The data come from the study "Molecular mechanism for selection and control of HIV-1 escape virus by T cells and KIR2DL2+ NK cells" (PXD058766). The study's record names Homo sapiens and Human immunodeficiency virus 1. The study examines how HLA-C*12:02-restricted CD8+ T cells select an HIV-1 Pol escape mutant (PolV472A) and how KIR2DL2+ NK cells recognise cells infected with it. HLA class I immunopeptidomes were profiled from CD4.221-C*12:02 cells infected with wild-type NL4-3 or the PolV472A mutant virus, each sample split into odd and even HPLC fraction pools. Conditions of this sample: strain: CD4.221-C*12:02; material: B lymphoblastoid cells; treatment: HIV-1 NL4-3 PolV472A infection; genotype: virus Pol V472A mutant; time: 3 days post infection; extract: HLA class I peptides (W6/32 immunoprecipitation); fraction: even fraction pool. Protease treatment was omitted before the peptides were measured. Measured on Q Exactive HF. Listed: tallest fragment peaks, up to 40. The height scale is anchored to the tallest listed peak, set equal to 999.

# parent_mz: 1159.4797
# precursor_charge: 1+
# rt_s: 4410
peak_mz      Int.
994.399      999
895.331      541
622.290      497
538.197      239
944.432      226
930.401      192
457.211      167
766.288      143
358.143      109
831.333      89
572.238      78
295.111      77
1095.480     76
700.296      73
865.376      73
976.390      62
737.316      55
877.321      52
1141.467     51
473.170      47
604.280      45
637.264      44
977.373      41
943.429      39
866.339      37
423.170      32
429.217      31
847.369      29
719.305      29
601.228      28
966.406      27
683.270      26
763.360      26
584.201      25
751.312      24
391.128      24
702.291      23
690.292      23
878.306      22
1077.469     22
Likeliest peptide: FM(+15.99)QDPMEVF
How sure: 99%
Alternative assignments: none in contention
Chemical formula: C52H74N10O16S2
Calculated mass: 1158.4726 Da
Precursor error: -0.1 ppm
Backbone bonds with an ion: 6 of 8
From protein: ATP-dependent RNA helicase DDX39A (DDX39A, O00148)
Position in protein: 241-249
Species: Homo sapiens
Fragment matches:
* 994.399 = b8
* 895.331 = b7
* 622.290 = y5
* 538.197 = b4
* 930.401 = b8-CH4SO
* 457.211 = PMEV internal
* 766.288 = b6
* 358.143 = PME internal
* 831.333 = b7-CH4SO
* 295.111 = b2
* 1095.480 = precursor-CH4SO
* 865.376 = y7
* 976.390 = b8-H2O
* 737.316 = y6
* 877.321 = b7-H2O
* 1141.467 = precursor-H2O
* 473.170 = DPME internal
* 604.280 = y5-H2O
* 977.373 = b8-NH3
* 423.170 = b3
* 847.369 = y7-H2O
* 719.305 = y6-H2O
* 966.406 = a8
* 391.128 = M(+15.99)QD internal
* 702.291 = b6-CH4SO
* 878.306 = b7-NH3